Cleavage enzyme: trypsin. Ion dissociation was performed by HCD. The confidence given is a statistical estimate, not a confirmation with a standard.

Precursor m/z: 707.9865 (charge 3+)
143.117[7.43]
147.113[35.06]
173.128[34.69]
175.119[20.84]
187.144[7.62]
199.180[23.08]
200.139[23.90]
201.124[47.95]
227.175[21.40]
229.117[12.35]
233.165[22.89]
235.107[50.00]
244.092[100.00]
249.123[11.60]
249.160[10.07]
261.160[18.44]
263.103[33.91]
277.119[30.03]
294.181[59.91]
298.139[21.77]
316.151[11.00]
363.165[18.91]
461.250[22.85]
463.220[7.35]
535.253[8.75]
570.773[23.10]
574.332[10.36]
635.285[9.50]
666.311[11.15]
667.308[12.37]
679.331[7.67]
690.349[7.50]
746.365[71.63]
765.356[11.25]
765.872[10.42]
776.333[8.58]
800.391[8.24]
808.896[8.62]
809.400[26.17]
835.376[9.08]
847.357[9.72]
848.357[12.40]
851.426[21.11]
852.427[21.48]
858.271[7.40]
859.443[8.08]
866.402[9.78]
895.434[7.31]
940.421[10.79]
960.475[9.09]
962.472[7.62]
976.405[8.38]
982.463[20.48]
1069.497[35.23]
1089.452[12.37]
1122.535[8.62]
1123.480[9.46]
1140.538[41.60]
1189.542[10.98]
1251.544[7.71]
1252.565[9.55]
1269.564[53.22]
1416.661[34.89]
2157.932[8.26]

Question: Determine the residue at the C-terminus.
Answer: That is lysine (K).

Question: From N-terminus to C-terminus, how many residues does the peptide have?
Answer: The peptide is 18 residues long.

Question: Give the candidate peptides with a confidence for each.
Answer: AGDFDSLFEASMK[Carbamidomethyl]EQDFK 90%

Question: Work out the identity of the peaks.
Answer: [(147.113, "y1"), (173.128, "internal SL-CO"), (201.124, "internal SL"), (233.165, "internal LF-CO"), (235.107, "internal DF-CO"), (244.092, "b3"), (249.123, "internal FE-CO"), (261.160, "internal LF"), (263.103, "internal DF"), (277.119, "internal FE"), (294.181, "y2"), (298.139, "internal DSL-H2O"), (316.151, "internal DSL"), (463.220, "internal FDSL"), (535.253, "y8²⁺"), (570.773, "y9²⁺"), (635.285, "y10²⁺"), (666.311, "y5"), (765.356, "y12²⁺"), (808.896, "y13²⁺"), (835.376, "b8-H2O"), (848.357, "b15-H2O²⁺"), (851.426, "y6"), (852.427, "y6 13C"), (866.402, "y14²⁺"), (982.463, "y7"), (1069.497, "y8"), (1122.535, "y9-H2O"), (1140.538, "y9"), (1252.565, "y10-NH3"), (1269.564, "y10"), (1416.661, "y11")]

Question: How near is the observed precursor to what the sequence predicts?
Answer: With a calculated m/z of 707.9860, the error comes to +0.7 ppm.

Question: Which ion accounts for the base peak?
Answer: Peak at m/z 244.092, assigned b3: the first 3 residues (AGD), charge 1+.

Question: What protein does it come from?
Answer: Small ribosomal subunit protein bS1 (rpsA, Q6MP05, Bdellovibrio bacteriovorus), residues 36 to 53.